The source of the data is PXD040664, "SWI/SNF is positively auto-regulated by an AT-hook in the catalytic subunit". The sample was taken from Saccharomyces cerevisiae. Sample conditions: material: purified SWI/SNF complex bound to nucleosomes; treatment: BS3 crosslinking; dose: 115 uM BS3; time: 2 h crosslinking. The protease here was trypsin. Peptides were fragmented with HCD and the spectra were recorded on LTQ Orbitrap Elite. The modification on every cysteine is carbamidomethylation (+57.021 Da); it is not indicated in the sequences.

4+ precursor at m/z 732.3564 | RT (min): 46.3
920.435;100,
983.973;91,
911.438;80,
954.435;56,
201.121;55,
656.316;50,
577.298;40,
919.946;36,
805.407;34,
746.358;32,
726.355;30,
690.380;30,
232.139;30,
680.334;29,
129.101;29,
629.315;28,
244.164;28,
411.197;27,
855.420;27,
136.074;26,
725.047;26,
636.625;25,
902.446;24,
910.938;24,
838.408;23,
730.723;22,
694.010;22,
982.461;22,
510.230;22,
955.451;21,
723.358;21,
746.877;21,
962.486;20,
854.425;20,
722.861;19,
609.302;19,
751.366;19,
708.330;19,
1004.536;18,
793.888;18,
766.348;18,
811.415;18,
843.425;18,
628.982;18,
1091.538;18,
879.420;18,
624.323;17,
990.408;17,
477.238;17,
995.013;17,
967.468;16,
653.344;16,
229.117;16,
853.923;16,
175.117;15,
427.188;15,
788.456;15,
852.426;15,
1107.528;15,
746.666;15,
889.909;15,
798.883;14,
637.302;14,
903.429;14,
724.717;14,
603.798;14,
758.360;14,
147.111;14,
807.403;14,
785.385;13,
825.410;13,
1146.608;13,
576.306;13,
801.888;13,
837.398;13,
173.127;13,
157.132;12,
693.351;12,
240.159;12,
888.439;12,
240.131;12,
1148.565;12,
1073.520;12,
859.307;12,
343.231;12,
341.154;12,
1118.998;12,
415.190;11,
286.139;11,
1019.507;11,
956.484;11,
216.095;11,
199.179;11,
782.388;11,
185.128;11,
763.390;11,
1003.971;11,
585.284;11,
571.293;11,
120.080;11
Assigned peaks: 129.101 [y1-18] | 136.074 [Imm-Y] | 147.111 [y1] | 244.164 [y2] | 343.231 [y3] | 577.298 [y5] | 636.625 [b16^3] | 690.380 [y6] | 746.358 [b12^2] | 782.388 [b6] | 805.407 [y7] | 825.410 [b14^2] | 889.909 [b15^2] | 903.429 [y16^2] | 920.435 [y8] | 954.435 [b16^2] | 1003.971 [b17^2] | 1019.507 [y9] | 1118.998 [b19^2] | 1148.565 [y10]
Top hit: YTKEM(+15.99)IDSHIKEASEEVDDLSM(+15.99)VPK [good]
Modifications: oxidation on M5 and oxidation on M22
Elemental formula: C124H200N30O47S2
Calculated mass: 2925.3624 Da
Precursor mass error: +11.7 ppm
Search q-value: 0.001
Precursor neutral mass: 2925.396 Da
Order taken from the database: Y1-I6, D7-H9, I10-E12, A13-S14, S21-M22